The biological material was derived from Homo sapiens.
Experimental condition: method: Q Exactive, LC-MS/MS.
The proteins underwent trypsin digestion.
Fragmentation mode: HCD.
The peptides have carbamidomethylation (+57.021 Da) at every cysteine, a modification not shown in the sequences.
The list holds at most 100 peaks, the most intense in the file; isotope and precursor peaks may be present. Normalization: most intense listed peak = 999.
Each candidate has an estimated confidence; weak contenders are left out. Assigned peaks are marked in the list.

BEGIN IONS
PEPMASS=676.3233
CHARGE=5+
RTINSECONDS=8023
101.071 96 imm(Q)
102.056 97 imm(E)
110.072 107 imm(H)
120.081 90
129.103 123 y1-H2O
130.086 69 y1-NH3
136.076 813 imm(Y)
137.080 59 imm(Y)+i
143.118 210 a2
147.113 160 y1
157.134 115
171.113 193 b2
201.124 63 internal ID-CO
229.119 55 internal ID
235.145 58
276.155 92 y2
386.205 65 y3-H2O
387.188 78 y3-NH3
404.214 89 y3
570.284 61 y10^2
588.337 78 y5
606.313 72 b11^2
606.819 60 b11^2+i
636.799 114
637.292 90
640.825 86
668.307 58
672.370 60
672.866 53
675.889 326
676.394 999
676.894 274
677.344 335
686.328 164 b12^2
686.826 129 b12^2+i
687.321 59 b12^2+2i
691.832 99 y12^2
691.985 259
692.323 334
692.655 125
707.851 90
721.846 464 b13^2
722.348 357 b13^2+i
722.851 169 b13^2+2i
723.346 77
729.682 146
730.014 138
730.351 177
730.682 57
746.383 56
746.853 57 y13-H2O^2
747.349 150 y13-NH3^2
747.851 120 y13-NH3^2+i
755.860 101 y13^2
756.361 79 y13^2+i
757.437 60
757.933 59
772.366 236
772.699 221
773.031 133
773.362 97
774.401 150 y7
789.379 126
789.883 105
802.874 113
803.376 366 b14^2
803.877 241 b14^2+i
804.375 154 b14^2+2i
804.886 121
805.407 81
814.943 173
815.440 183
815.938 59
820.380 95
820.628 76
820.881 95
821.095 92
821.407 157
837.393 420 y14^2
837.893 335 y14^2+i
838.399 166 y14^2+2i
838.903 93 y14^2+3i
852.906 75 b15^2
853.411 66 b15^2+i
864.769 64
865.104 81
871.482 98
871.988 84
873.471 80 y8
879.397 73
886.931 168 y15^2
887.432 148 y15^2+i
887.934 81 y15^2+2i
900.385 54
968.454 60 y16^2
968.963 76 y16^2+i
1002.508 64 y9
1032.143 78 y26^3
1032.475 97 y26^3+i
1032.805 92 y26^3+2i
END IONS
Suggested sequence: VAIDAGYRHIDCAYVYQNEHEVGEAIQEK
Probability correct: 0.99
PTMs: only the fixed ones
Chemical formula: C147H221N41O49S
Precursor mass error: +0.6 ppm
Matched intensity: 53%
From protein: Aldo-keto reductase family 1 member B10 (AKR1B10, O60218)
Residues: 34-62
Observed mass: 3376.580 Da
Order not shown by the fragments: V1-A2, D4-D11, N18-E19, G23-E24, A25-I26